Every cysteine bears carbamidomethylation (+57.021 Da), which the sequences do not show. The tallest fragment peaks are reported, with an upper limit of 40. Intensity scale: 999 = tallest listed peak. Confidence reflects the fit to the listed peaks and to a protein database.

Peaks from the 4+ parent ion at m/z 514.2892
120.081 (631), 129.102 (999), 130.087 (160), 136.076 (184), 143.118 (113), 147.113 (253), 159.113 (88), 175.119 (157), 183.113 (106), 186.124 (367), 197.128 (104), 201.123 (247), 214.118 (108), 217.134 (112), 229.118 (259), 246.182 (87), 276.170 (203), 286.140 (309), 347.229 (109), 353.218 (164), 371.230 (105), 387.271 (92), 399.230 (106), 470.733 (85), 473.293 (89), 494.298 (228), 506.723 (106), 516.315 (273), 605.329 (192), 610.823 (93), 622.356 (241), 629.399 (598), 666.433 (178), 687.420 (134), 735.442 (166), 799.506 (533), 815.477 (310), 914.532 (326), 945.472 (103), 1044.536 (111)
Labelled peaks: 147.113 (y(1) +K), 246.182 (y(2) +V), 347.229 (y(3) +T), 494.298 (y(4) +F), 622.356 (y(5) +Q), 735.442 (y(6) +I), 276.170 (b(2) +FK), 610.823 (b(11)++), 129.102 (y(1)-H2O), 130.087 (y(1)-NH3), 605.329 (y(5)-NH3), 120.081 (immonium F)
Proposed sequence: FKPFGTEGKDLVIQFTVK
Estimated confidence: strong, 90%
Competing matches: -
Theoretical neutral mass: 2053.1248 Da
Precursor mass error: +1.4 ppm
Share of listed intensity explained: 38%
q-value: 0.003
Species: Tenebrio molitor
Precursor neutral mass: 2053.128 Da
Order not fixed by the main ion series: F1-K2, P3-L11
Probably mixed in: LDGLLEVIR/2 at m/z 514.31, with 175.119 (y(1)), 229.118 (b(2)), 286.140 (b(3)), 387.271 (y(3)), 516.315 (y(4)), 629.399 (y(5)), 799.506 (y(7)), 914.532 (y(8))

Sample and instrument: The specimen is from Tenebrio molitor. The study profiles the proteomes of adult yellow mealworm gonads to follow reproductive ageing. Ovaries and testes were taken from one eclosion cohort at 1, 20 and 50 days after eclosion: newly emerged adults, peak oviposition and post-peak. Sample conditions: material: ovary; time: 1 days post-eclosion. Enzymatic digestion was performed using trypsin. Acquisition details: instrument Q Exactive HF, fragmentation HCD.